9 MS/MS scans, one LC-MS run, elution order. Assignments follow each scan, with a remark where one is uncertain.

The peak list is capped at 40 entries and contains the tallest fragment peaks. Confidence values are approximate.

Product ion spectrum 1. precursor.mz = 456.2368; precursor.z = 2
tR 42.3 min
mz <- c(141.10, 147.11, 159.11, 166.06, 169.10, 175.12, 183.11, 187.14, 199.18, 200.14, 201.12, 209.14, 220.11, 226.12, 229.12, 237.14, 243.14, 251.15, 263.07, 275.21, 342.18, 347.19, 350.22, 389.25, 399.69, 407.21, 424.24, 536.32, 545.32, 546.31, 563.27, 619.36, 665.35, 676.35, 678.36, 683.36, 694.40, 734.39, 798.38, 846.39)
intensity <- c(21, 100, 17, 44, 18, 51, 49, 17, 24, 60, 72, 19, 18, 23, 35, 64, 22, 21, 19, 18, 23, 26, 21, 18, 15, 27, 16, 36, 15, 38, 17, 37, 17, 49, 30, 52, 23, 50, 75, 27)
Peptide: LDM[Oxidation]FNKK (prob. 99%)
Formula: C40H66N10O12S
Theoretical neutral mass: 910.4582 Da
Mass error: +0.9 ppm
Protein: Hydroxymethylglutaryl-CoA synthase, mitochondrial (Hmgcs2, P22791)
Organism: Rattus norvegicus
Neutral mass: 910.459 Da
Residues the ladder does not order: none
Annotated peaks:
* 147.11 = y1
* 201.12 = a2
* 229.12 = b2
* 275.21 = y2
* 342.18 = y5^2
* 389.25 = y3
* 399.69 = y6^2
* 424.24 = prec-CH4SO^2
* 536.32 = y4
* 619.36 = y5-CH4SO
* 683.36 = y5
* 734.39 = y6-CH4SO
* 798.38 = y6

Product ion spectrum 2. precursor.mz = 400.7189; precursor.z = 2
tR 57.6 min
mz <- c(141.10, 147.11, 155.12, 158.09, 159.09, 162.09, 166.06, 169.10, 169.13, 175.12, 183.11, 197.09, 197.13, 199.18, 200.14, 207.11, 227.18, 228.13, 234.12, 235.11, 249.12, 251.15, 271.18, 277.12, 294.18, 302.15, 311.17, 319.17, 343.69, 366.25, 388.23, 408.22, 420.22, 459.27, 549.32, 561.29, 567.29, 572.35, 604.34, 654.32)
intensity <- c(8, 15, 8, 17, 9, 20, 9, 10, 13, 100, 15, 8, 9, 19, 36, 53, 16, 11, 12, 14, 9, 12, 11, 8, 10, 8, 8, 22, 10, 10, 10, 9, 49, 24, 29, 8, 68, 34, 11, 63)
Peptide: VD[Dehydrated]PVNFK (prob. 90%)
Formula: C38H57N9O10
Theoretical neutral mass: 799.4228 Da
Mass error: +0.5 ppm
Neutral mass: 799.423 Da
Residues the ladder does not order: V1-D2, P3-V4
Annotated peaks:
* 147.11 = y1
* 169.10 = a2
* 197.09 = b2
* 294.18 = y2
* 408.22 = y3
* 604.34 = y5
* 654.32 = b6

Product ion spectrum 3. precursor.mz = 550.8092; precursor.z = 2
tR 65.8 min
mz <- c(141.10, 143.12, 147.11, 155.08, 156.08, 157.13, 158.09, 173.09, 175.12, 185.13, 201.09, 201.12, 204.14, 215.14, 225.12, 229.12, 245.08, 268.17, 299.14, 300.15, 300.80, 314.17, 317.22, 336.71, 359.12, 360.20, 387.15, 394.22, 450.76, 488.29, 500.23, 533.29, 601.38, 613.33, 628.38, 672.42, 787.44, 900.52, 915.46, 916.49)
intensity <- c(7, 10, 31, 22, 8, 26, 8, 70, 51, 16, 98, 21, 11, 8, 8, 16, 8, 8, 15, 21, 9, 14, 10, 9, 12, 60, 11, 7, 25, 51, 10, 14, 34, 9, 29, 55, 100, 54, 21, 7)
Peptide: AEIDALKGQR (prob. 99%)
Formula: C46H81N15O16
Theoretical neutral mass: 1099.5986 Da
Mass error: +4.8 ppm
Neutral mass: 1099.604 Da
Residues the ladder does not order: A1-E2, G8-Q9
Annotated peaks:
* 157.13 = int AL-CO
* 158.09 = y1-NH3
* 173.09 = a2
* 175.12 = y1
* 185.13 = int AL
* 201.09 = b2
* 201.12 = int ID-CO
* 229.12 = int ID
* 300.15 = int IDA
* 314.17 = b3
* 336.71 = y6^2
* 360.20 = y3
* 394.22 = y7^2
* 450.76 = y8^2
* 488.29 = y4
* 500.23 = b5
* 601.38 = y5
* 613.33 = b6
* 672.42 = y6
* 787.44 = y7
* 900.52 = y8

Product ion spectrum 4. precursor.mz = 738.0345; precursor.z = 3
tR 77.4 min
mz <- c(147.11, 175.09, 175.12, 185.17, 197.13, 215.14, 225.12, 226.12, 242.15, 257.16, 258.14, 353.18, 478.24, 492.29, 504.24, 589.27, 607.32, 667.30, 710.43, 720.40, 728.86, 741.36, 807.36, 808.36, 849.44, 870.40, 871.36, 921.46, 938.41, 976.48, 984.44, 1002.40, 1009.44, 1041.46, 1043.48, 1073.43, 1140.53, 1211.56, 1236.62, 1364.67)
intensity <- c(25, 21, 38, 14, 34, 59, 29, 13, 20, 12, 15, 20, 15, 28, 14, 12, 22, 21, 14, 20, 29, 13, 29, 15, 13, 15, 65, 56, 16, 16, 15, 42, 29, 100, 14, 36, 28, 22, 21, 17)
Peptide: ELQPGSHVQSDK[Carbamidomethyl]EIDAFVR (prob. 35%)
Neutral mass: 2211.082 Da
Annotated peaks:
* 175.12 = y1
* 215.14 = a2
* 225.12 = b2-H2O
* 257.16 = y2-NH3
* 353.18 = b3-H2O
* 478.24 = int PGSHV
* 492.29 = y4
* 607.32 = y5
* 720.40 = y6
* 849.44 = y7
* 921.46 = y16^2
* 976.48 = b9
* 1236.62 = y10
* 1364.67 = y11

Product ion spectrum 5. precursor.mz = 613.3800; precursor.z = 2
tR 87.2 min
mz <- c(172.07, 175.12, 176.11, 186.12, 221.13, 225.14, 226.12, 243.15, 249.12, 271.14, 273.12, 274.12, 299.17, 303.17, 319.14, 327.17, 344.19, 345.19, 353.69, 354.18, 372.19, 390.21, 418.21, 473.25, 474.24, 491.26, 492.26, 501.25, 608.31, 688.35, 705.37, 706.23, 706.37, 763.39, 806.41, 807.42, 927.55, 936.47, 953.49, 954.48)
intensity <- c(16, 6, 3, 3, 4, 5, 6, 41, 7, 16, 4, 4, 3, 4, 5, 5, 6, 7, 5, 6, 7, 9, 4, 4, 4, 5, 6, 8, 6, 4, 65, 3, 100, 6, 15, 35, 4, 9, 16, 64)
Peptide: not identified
Neutral mass: 1224.745 Da

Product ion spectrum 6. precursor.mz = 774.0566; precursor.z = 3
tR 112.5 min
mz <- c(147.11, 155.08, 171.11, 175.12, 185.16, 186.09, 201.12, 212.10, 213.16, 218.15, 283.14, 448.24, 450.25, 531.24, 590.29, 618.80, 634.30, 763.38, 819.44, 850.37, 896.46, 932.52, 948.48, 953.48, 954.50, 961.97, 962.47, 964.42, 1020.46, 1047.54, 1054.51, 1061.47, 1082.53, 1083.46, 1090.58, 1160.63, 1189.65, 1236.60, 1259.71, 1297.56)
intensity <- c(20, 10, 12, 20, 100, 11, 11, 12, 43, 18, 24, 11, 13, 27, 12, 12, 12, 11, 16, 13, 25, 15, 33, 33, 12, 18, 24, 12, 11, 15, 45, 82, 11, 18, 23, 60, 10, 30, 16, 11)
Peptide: LVGQGATAVLLDVPNSEGETEAK, carrying a sodium ion in place of a proton (+21.982 Da) at an undetermined site (prob. 90%)
Protein: 3-hydroxyacyl-CoA dehydrogenase type-2 (Hsd17b10, O70351)
Organism: Rattus norvegicus
Neutral mass: 2319.148 Da
Annotated peaks:
* 147.11 = y1
* 171.11 = int AV
* 185.16 = a2
* 186.09 = int GQ
* 201.12 = y2-NH3
* 212.10 = int PN
* 213.16 = b2
* 218.15 = y2
* 448.24 = y4
* 531.24 = y10^2
* 634.30 = y6
* 850.37 = y8
* 961.97 = y19^2
* 962.47 = y19^2 13C
* 964.42 = y9
* 1054.51 = y21^2
* 1061.47 = y10
* 1160.63 = b12
* 1259.71 = b13
* 1297.56 = y12

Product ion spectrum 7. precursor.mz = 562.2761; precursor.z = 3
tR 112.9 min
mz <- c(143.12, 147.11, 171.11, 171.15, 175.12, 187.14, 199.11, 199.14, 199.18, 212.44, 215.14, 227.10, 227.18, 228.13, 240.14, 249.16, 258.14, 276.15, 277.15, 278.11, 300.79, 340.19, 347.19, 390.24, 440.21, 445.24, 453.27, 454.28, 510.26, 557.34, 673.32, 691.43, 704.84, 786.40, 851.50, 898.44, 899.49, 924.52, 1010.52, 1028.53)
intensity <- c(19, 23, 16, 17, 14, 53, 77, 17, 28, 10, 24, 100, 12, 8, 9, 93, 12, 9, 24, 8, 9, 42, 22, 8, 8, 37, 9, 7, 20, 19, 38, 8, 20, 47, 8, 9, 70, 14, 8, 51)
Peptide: unknown
Neutral mass: 1683.806 Da

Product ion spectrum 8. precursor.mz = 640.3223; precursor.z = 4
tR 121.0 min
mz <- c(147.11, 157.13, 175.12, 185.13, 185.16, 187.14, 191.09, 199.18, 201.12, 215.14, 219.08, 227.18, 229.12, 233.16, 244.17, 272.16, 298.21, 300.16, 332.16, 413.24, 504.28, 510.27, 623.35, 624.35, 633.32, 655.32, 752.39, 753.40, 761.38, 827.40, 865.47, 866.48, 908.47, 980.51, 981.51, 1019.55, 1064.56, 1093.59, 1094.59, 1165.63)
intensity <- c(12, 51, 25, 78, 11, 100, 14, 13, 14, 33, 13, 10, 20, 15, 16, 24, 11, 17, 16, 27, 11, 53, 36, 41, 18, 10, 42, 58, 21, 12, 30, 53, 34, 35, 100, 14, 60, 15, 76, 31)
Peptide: M[Oxidation]ALLVQELLHHQWDTADDIHR isolated at M+1 (prob. 70%)
Neutral mass: 2557.260 Da (M+1 peak)
Annotated peaks:
* 175.12 = y1
* 191.09 = a2
* 219.08 = b2
* 332.16 = b3
* 655.32 = y5
* 827.40 = y7

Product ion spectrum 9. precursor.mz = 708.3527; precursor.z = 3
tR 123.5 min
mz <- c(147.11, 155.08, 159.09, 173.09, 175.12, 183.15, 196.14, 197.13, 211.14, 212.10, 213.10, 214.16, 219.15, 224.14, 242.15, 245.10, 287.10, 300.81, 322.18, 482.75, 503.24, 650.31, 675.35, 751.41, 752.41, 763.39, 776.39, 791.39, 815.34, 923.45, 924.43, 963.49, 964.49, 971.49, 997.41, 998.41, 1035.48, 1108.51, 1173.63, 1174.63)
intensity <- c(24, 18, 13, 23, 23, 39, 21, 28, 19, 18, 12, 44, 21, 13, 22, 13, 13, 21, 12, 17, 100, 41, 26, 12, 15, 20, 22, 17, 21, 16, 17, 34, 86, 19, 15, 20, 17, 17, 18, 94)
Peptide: unidentified
Neutral mass: 2122.036 Da

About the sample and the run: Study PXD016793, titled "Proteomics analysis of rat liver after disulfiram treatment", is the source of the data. Organism(s): Rattus norvegicus. Sample conditions: strain: Sprague-Dawley; material: liver; treatment: disulfiram; dose: 100 mg/kg body weight; medium: standard diet; time: 12 weeks. Enzymatic digestion was performed using trypsin. Run on Q Exactive, fragmented with HCD.